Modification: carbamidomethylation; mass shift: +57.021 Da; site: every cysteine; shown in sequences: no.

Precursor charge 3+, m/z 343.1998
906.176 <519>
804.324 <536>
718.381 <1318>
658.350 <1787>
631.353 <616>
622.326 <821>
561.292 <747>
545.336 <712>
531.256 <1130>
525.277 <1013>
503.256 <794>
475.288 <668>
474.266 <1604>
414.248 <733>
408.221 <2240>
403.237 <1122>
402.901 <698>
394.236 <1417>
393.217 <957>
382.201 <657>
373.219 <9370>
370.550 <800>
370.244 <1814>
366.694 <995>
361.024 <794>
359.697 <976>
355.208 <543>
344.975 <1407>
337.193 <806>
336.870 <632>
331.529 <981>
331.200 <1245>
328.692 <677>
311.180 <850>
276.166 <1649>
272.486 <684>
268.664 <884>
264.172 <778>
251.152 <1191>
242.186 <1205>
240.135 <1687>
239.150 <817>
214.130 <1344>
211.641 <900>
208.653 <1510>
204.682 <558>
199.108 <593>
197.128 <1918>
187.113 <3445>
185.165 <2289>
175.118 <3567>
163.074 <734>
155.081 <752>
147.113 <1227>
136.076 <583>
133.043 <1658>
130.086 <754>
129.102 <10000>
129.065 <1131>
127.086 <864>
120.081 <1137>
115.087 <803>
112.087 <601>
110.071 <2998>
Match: LKQPSTPTR
Posterior probability: 99%
Modifications: none
Molecular formula: C44H78N14O14
Mass error: -4.5 ppm
Matched intensity: 31%
Cleavages seen: 7 of 8
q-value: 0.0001
From protein: Dual specificity mitogen-activated protein kinase kinase 2 (Map2k2, A0A8C2M187)
Protein's organism: Cricetulus griseus
Neutral mass: 1026.578 Da
What each peak is: 373.219 (y3), 175.118 (y1), 187.113 (y3++), 370.244 (b3), 658.350 (y6), 276.166 (y2), 474.266 (y4), 242.186 (b2), 268.664 (b5-H2O++), 337.193 (prec-H2O+++), 561.292 (y5), 112.087 (imm. R-NH3), 355.208 (y3-H2O)

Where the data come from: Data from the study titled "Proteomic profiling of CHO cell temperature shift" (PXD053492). Source species: Cricetulus griseus. The sample: strain: CHO-K1 (monoclonal antibody producing); material: cells; medium: SFM-II; treatment: temperature shift to 31 °C. Cleaved with trypsin. Instrument = Orbitrap Eclipse; fragmentation = HCD.